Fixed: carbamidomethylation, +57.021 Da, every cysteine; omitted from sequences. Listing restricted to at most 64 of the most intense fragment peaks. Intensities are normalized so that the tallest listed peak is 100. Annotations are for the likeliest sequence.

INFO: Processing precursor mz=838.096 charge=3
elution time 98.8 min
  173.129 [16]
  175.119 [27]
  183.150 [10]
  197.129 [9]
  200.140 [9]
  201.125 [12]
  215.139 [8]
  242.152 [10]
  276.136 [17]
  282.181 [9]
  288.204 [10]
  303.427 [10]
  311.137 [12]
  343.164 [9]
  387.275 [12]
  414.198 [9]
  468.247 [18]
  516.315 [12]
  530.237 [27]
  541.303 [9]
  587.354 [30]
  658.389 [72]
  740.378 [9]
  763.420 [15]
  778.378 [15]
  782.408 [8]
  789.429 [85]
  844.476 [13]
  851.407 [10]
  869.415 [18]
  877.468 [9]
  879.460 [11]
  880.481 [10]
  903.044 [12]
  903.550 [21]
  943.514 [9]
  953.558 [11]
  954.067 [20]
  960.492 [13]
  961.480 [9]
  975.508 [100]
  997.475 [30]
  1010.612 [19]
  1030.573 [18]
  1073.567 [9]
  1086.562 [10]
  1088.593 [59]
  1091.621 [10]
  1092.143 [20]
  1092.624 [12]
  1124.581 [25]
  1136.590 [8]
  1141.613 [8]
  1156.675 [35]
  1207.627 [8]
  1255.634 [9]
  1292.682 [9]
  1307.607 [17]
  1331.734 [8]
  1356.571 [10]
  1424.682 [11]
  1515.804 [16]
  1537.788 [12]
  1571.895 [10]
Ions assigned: 175.119 y1 +R, 288.204 y2 +I, 387.275 y3 +V, 516.315 y4 +E, 587.354 y5 +A, 658.389 y6 +A, 789.429 y7 +M, 975.508 y8 +W, 1088.593 y9 +L, 1515.804 y14, 530.237 b5, 740.378 b7 +PL, 869.415 b8 +E, 997.475 b9 +Q, 1424.682 b14, 851.407 b8-H2O, 1307.607 b13-H2O, 468.247 internal QPLE
Sequence: WSGAQPLEQPSGSVLWMAAEVIR
Confidence: confident, 99%
Elemental formula: C113H174N30O33S | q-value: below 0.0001 | From protein: Serine/threonine-protein kinase A-Raf (ARAF, P10398)

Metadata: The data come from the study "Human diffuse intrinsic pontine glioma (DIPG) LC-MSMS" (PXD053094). Organism(s): Homo sapiens. Recorded for this sample: material: anti-Flag immunoprecipitate from whole-cell lysate; extract: Flag affinity pull-down, SDS-PAGE gel bands. enzyme=trypsin. These are HCD spectra acquired on Q Exactive HF.